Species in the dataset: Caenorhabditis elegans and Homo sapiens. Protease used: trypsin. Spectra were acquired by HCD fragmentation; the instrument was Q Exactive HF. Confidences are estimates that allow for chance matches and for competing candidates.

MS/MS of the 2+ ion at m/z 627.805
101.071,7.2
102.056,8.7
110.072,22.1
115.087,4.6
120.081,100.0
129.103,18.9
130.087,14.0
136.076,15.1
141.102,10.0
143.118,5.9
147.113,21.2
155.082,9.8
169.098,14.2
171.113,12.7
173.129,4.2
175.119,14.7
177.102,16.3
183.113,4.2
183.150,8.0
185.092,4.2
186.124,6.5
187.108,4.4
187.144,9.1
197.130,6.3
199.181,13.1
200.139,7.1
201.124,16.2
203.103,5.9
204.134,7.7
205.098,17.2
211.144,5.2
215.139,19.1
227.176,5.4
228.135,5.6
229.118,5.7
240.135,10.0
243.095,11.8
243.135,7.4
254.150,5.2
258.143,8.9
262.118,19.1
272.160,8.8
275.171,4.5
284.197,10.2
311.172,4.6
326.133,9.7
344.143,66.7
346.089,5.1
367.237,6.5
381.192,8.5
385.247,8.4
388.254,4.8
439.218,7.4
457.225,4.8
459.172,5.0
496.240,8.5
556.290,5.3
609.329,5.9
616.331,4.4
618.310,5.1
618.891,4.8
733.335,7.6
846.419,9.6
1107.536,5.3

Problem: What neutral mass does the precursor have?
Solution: 1253.595 Da, from (m/z − 1.00728) × 2.

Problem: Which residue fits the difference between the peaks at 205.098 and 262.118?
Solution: The step is 57.020; glycine (G) has residue mass 57.021 and matches it.

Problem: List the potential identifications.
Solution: FGGFLDDDLQK
Posterior probability: 99%
Could also be: none found

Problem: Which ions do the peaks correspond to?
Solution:
- 147.113: y1
- 275.171: y2
- 388.254: y3
- 618.310: y5
- 733.335: y6
- 846.419: y7
- 1107.536: y10
- 205.098: b2
- 262.118: b3
- 129.103: y1-H2O
- 130.087: y1-NH3
- 258.143: y2-NH3
- 177.102: a2
- 344.143: internal LDD
- 346.089: internal DDD
- 459.172: internal LDDD
- 101.071: Imm-Q
- 120.081: Imm-F

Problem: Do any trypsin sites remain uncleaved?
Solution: Zero missed sites.

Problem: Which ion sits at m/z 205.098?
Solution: Peak at m/z 205.098, assigned b2: the first 2 residues (FG), charge 1+.